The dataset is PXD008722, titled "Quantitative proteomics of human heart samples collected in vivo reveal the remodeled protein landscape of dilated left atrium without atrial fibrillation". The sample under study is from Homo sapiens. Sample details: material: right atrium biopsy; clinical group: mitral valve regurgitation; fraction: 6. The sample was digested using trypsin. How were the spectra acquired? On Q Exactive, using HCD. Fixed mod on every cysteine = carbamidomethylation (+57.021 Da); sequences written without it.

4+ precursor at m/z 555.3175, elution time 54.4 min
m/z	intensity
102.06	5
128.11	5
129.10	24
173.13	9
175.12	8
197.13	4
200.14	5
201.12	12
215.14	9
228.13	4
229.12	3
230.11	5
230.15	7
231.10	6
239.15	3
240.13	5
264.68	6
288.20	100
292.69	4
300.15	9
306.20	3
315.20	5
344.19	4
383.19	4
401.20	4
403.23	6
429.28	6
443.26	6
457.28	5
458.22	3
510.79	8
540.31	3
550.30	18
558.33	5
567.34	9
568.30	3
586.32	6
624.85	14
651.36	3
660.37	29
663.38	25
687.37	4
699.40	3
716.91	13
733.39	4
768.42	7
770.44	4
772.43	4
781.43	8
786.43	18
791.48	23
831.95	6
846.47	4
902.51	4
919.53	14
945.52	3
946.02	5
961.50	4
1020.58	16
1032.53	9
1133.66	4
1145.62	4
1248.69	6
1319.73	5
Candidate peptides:
1. VTKNITEIADLTQKIFDLR | confident, 99%
PTMs: none; Formula: C99H168N26O31; Theoretical neutral mass: 2217.2369 Da; Explained intensity: 80%; Bond coverage: 17 of 18; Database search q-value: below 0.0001; Protein: Troponin I, cardiac muscle (TNNI3, P19429); Taxon: Homo sapiens; Observed mass: 2217.241 Da; Residues the ladder does not order: V1-T2
Interpreted peaks: 175.12 -> y1 | 288.20 -> y2 | 403.23 -> y3 | 550.30 -> y4 | 663.38 -> y5 | 791.48 -> y6 | 919.53 -> y7 | 1020.58 -> y8 | 510.79 -> y8^2 | 1133.66 -> y9 | 567.34 -> y9^2 | 1248.69 -> y10 | 624.85 -> y10^2 | 1319.73 -> y11 | 660.37 -> y11^2 | 716.91 -> y12^2 | 781.43 -> y13^2 | 831.95 -> y14^2 | 945.52 -> y16^2 | 201.12 -> b2 | 443.26 -> b4 | 786.43 -> b7 | 902.51 -> y7-NH3 | 558.33 -> y9-H2O^2 | 651.36 -> y11-H2O^2 | 772.43 -> y13-H2O^2 | 768.42 -> b7-H2O | 173.13 -> a2 | 197.13 -> internal IT-H2O | 200.14 -> internal NI-CO | 215.14 -> internal IT | 228.13 -> internal NI | 229.12 -> internal DL | 230.11 -> internal TQ | 230.15 -> internal TK | 231.10 -> internal TE | 300.15 -> internal IAD | 344.19 -> internal TKN | 401.20 -> internal ADLT | 457.28 -> internal TKNI | 458.22 -> internal NITE | 102.06 -> E immonium | 946.02 -> y16^2 13C